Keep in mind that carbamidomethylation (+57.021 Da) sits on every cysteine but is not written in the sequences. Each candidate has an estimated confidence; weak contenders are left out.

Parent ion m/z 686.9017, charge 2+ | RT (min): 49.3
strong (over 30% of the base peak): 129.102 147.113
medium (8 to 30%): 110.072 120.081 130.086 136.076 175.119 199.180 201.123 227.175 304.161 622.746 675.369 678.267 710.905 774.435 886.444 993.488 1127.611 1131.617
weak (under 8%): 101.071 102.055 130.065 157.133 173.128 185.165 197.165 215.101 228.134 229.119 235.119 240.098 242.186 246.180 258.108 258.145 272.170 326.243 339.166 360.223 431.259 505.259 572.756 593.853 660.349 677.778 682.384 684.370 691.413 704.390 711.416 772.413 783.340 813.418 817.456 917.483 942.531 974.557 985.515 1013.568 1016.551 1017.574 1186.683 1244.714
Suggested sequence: KIGGPTQFLANVK
Probability: 99%
Next best: none found
Mods: none | Calculated monoisotopic mass: 1371.7874 Da | Error: +1.0 ppm | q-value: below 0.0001 | Protein: Uncharacterized protein (100115831, A0A7M7H1W5) | Protein's organism: Nasonia vitripennis | Observed mass: 1371.789 Da | Residues the ladder does not order: P5-Q7, F8-L9
Fragment annotation: 129.102 y1-H2O, 147.113 y1, 1131.617 y11, 120.081 immonium F, 130.086 y1-NH3, 1127.611 b11, 242.186 b2, 1244.714 y12, 1017.574 y9, 246.180 y2, 431.259 y4, 360.223 y3, 1013.568 b10, 691.413 y6, 228.134 int. IGG, 101.071 immonium Q, 942.531 b9, 682.384 b7

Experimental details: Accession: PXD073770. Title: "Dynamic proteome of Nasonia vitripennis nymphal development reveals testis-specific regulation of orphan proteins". Sample origin: Nasonia vitripennis. For digestion, trypsin was used. The experiment used Q Exactive HF as its mass spectrometer.